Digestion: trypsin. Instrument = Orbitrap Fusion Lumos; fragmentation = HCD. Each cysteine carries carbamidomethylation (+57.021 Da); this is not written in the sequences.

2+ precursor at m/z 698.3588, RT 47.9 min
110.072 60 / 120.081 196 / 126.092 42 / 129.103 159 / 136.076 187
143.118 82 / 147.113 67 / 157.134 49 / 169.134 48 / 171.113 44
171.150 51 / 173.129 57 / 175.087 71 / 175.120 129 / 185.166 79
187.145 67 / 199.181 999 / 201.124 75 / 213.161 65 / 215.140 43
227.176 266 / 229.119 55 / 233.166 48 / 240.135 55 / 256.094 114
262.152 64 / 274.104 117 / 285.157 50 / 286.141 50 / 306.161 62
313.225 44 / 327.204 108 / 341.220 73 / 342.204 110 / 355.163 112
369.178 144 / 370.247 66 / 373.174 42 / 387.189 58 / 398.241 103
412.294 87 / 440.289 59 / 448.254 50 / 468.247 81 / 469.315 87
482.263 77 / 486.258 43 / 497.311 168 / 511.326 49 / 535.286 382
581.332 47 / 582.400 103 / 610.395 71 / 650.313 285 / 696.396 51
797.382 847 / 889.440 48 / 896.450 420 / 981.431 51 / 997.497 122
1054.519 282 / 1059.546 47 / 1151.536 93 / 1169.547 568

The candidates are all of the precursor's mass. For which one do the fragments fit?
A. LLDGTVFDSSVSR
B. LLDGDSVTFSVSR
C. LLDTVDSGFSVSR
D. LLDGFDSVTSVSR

A - LLDGTVFDSSVSR.

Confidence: very strong, 99%
Fragment annotation:
mz,ion
175.120,y1
262.152,y2
448.254,y4
535.286,y5
650.313,y6
797.382,y7
896.450,y8
997.497,y9
1054.519,y10
1169.547,y11
227.176,b2
342.204,b3
1151.536,y11-H2O
482.263,b5-H2O
581.332,b6-H2O
199.181,a2
173.129,int TV-CO
201.124,int TV
229.119,int LD
256.094,int DGT-H2O
274.104,int DGT
286.141,int LDG
373.174,int DGTV
387.189,int LDGT
120.081,imm F